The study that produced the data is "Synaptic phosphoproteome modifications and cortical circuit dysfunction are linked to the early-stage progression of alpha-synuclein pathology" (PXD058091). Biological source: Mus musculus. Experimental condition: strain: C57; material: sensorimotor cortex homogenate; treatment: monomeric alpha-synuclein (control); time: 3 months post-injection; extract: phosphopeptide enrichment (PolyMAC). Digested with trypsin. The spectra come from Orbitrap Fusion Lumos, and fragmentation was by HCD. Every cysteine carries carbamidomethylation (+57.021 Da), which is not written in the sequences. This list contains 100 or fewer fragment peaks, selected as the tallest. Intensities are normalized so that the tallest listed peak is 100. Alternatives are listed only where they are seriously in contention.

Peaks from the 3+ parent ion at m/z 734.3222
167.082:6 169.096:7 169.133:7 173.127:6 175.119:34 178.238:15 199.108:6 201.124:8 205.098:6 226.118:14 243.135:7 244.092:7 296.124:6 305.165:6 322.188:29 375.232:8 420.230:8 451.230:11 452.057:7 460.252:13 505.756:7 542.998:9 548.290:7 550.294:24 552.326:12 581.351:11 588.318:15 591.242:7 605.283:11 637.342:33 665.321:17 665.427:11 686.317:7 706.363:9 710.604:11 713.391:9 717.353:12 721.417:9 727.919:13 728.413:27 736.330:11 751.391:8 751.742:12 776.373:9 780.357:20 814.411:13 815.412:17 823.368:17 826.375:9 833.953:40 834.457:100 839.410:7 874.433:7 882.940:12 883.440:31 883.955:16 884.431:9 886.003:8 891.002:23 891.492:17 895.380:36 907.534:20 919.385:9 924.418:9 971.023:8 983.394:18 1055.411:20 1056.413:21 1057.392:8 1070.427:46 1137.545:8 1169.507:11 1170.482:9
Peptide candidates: {"MTVNESEQLVSCSMDDTVR": "firm"}
Formula: C86H145N25O36S3
Monoisotopic mass: 2199.9446 Da
Precursor mass error: +0.1 ppm
Share of listed intensity explained: 16%
Backbone bonds with an ion: 9 of 18
Observed mass: 2199.945 Da
Explained peaks: y_1+ at 175.12 | a_2+ at 205.10 | y_3+ at 375.23 | y_5+ at 605.28 | y_6+ at 736.33 | y_7+ at 823.37 | b_8+ at 919.39 | y_8+ at 983.39 | y_9+ at 1070.43 | y_10+ at 1169.51